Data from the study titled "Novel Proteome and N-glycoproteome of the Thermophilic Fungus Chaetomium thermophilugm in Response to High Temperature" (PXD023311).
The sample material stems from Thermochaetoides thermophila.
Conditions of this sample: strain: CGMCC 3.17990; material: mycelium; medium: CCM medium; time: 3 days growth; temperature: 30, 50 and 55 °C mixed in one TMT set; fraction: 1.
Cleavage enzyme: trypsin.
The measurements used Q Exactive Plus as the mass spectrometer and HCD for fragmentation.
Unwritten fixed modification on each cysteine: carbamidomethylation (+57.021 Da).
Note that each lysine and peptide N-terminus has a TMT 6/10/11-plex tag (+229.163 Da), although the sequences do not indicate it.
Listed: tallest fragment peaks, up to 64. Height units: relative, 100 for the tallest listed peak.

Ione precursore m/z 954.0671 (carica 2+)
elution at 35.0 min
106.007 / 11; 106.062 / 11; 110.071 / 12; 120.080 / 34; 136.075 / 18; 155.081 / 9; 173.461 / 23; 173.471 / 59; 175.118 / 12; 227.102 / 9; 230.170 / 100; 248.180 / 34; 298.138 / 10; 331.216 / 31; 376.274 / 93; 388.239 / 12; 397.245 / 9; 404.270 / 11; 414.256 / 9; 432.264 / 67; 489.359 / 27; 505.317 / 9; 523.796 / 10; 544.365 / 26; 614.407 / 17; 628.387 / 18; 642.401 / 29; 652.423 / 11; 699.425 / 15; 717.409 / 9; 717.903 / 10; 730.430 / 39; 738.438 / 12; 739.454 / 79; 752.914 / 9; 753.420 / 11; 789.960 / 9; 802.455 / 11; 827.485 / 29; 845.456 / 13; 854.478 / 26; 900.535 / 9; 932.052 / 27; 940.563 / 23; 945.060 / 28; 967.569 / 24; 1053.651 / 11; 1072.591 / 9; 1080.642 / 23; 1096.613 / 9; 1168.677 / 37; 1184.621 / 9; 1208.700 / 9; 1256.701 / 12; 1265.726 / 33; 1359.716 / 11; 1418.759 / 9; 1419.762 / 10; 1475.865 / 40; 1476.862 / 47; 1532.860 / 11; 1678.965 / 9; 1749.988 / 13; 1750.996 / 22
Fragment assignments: 376.274 is y1 | 489.359 is y2 | 652.423 is y3 | 739.454 is y4 | 854.478 is y5 | 967.569 is y6 | 1080.642 is y7 | 1208.700 is y8 | 1265.726 is y9 | 1475.865 is y11 | 738.438 is y11++ | 331.216 is b1 | 432.264 is b2 | 642.401 is b4 | 699.425 is b5 | 827.485 is b6 | 940.563 is b7 | 1053.651 is b8 | 1168.677 is b9 | 1418.759 is b11 | 414.256 is b2-H2O | 404.270 is a2 | 614.407 is a4 | 945.060 is parent-H2O++ | 136.075 is Y immonium | 230.170 is cleaved tag | 1419.762 is b11 isotope | 1476.862 is y11 isotope
Peptide candidates: {"TTPIGQIIDSYLK": "99%"}
Modified residues: only the fixed ones
Molecular formula: C82[13C]8H149N17[15N]2O25
Monoisotopic mass: 1906.1181 Da
Error: +0.8 ppm
Backbone bonds with an ion: 11 of 12
Precursor neutral mass: 1906.120 Da
Order not fixed by the main ion series: P3-I4